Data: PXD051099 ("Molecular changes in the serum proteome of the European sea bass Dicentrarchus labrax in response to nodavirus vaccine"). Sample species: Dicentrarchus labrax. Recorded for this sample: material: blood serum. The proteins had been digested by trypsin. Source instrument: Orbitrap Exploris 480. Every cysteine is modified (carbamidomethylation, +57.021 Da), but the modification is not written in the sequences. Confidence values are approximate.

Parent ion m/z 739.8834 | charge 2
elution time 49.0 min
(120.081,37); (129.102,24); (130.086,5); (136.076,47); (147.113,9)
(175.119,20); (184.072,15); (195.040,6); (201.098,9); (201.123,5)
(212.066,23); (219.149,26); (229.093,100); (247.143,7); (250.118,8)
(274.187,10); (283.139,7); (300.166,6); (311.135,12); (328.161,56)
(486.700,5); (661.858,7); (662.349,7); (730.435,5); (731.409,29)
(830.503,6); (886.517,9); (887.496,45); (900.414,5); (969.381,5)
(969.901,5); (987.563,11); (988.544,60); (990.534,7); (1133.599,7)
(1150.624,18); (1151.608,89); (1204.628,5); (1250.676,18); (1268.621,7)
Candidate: NNVYTGVSQIQ[+0.9840]VR
Estimated confidence: tentative
Next best: NNVYTGVSQ[+0.9840]IQVR (tentative)
Neutral mass: 1477.752 Da
Fragment matches (best match): 175.119 y1; 274.187 y2; 731.409 y6; 887.496 y8; 988.544 y9; 1151.608 y10; 1250.676 y11; 229.093 b2; 328.161 b3; 1133.599 y10-H2O; 212.066 b2-NH3; 311.135 b3-NH3; 201.098 a2; 300.166 a3; 136.076 imm(Y)